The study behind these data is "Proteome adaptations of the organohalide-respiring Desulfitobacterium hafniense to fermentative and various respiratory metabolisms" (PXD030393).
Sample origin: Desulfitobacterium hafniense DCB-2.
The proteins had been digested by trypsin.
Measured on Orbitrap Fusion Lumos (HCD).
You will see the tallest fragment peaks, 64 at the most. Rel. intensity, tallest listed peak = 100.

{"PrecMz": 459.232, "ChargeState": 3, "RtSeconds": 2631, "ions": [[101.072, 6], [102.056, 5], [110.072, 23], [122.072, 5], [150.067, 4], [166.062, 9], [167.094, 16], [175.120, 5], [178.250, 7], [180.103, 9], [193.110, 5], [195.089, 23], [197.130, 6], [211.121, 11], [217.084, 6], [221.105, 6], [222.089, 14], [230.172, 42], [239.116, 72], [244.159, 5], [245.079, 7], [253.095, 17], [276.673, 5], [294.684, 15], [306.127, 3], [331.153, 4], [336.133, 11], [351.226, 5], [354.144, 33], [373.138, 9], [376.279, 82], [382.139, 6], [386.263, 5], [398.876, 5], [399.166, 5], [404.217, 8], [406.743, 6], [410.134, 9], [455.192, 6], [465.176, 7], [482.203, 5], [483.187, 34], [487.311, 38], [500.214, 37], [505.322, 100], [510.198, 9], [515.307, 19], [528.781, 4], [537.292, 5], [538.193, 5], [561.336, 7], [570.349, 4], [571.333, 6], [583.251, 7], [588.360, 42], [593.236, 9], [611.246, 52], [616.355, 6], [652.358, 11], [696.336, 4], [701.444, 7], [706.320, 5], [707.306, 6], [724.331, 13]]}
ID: THDEQLM[+15.9949]EK[+229.1629]
Confidence: 0.99
Mods: oxidation on M7 and a TMT 6/10/11-plex tag on K9 | Formula: C54[13C]4H95N14[15N]O21S | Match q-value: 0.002 | Source protein: Peptidase U32 (Dhaf_0229, B8G0M8) | Protein positions: 406-414 | Organism: Desulfitobacterium hafniense | Precursor neutral mass: 1374.674 Da | Residues the ladder does not order: T1-H2
Matched peaks: 101.072 is Imm-Q, 102.056 is Imm-E, 110.072 is Imm-H, 211.121 is a2+, 217.084 is int DE-CO, 221.105 is b2-H2O+, 230.172 is whole tag, 239.116 is b2+, 244.159 is y2-H2O++, 245.079 is int DE, 253.095 is int HD, 306.127 is b5++, 336.133 is b3-H2O+, 354.144 is b3+, 373.138 is int DEQ, 376.279 is y1+, 382.139 is int HDE, 455.192 is a4+, 465.176 is b4-H2O+, 483.187 is b4+, 487.311 is y2-H2O+, 505.322 is y2+, 510.198 is int HDEQ, 583.251 is a5+, 588.360 is y3-CH4SO+, 593.236 is b5-H2O+, 611.246 is b5+, 652.358 is y3+, 696.336 is a6+, 701.444 is y4-CH4SO+, 706.320 is b6-H2O+, 707.306 is b6-NH3+, 724.331 is b6+